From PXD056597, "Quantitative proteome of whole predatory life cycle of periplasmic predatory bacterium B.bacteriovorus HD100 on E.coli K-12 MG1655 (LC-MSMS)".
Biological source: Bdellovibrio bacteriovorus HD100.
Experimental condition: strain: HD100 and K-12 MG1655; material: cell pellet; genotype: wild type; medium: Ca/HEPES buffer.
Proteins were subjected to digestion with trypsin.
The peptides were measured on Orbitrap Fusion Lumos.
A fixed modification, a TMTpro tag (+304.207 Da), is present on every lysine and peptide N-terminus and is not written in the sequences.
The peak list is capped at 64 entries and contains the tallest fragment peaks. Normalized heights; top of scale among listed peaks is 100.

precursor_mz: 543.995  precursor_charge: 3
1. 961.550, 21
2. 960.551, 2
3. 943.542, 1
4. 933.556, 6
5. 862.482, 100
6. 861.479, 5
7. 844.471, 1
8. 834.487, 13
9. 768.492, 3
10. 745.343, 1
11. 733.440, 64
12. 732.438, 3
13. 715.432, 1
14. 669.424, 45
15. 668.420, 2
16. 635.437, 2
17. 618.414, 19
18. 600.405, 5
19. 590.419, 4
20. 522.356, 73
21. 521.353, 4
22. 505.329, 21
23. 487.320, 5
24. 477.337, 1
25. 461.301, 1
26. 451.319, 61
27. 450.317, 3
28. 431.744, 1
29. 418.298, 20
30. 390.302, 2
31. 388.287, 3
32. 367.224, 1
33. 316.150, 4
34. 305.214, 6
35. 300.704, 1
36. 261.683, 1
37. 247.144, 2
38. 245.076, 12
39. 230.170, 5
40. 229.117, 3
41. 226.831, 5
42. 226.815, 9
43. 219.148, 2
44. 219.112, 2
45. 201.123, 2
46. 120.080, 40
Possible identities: {"LSLDEVFAK": 0.99}
Modifications: only the fixed ones
Chemical formula: C63[13C]14H126N12[15N]4O21
Matched intensity: 92%
Backbone bonds with an ion: 8 of 8
Source protein: Translation initiation factor IF-2 (infB, Q6MMS6)
Residues: 753-761
Species: Bdellovibrio bacteriovorus
Observed mass: 1628.963 Da
Labelled peaks:
451.319	y(1)
522.356	y(2)
261.683	y(2)++
669.424	y(3)
768.492	y(4)
418.298	b(1)
505.329	b(2)
618.414	b(3)
733.440	b(4)
862.482	b(5)
961.550	b(6)
487.320	b(2)-H2O
600.405	b(3)-H2O
715.432	b(4)-H2O
844.471	b(5)-H2O
943.542	b(6)-H2O
390.302	a(1)
477.337	a(2)
590.419	a(3)
834.487	a(5)
933.556	a(6)
201.123	int(SL)
219.112	int(FA)
219.148	int(VF-CO)
229.117	int(LD)
245.076	int(DE)
247.144	int(VF)
316.150	int(SLD)
120.080	Imm-F
305.214	cleaved tag